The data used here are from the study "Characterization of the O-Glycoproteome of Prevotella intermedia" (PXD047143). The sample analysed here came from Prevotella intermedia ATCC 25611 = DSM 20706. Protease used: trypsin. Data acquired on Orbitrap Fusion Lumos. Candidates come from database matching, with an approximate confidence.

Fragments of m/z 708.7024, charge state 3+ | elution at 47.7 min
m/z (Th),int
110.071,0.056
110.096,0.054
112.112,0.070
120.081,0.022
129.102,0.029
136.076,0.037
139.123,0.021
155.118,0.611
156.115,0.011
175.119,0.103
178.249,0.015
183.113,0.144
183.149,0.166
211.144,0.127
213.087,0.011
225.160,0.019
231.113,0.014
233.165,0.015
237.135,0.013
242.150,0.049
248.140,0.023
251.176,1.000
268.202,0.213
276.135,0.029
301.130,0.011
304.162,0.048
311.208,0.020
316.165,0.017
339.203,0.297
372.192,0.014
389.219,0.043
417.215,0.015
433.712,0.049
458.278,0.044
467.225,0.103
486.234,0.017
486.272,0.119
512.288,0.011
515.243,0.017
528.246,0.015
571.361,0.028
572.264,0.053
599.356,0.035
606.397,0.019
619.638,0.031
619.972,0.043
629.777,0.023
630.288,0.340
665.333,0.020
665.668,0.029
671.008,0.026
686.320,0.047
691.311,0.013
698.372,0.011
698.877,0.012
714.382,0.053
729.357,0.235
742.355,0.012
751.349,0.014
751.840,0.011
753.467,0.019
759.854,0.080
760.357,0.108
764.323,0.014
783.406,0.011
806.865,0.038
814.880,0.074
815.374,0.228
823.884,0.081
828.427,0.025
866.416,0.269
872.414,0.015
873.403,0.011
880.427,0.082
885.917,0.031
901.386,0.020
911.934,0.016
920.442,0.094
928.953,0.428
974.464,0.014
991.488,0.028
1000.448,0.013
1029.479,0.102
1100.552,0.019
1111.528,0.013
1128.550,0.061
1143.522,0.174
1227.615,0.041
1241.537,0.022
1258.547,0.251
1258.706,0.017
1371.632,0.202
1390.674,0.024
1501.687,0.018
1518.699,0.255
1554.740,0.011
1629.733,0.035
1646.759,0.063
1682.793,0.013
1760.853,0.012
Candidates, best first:
* (+26.02)-IKPLQFLDNYHVYYER (prob. 30%)
Precursor neutral mass: 2123.085 Da
Ion assignments: imm. H (110.071), a1 (112.112), imm. F (120.081), imm. Y (136.076), y1 (175.119), int PL-28 (183.149), int PL (211.144), int HV (237.135), int LQ (242.150), int QF-28 (248.140), b2-17 (251.176), b2 (268.202), int QF (276.135), int YH (301.130), y2 (304.162), int PLQ (339.203), int LQF (389.219), y6(2+) (433.712), y3 (467.225), int PLQF (486.272), y7(2+) (515.243), y8(2+) (572.264), int PLQFL (599.356), b5 (606.397), y14(3+) (619.638), y14(3+) isotope (619.972), y9(2+) (629.777), y4 (630.288), y10(2+) (686.320), b11(2+) (698.372), b11(2+) isotope (698.877), int PLQFLD (714.382), y5 (729.357), b6 (753.467), y11(2+) (759.854), y11(2+) isotope (760.357), y12-18(2+) (814.880), y12-17(2+) (815.374), y12(2+) (823.884), y6 (866.416), y13(2+) (880.427), y14-17(2+) (920.442), y14(2+) (928.953), y7 (1029.479), y8 (1143.522), y9 (1258.547), y10 (1371.632), y11-17 (1501.687), y11 (1518.699), y12-17 (1629.733), y12 (1646.759)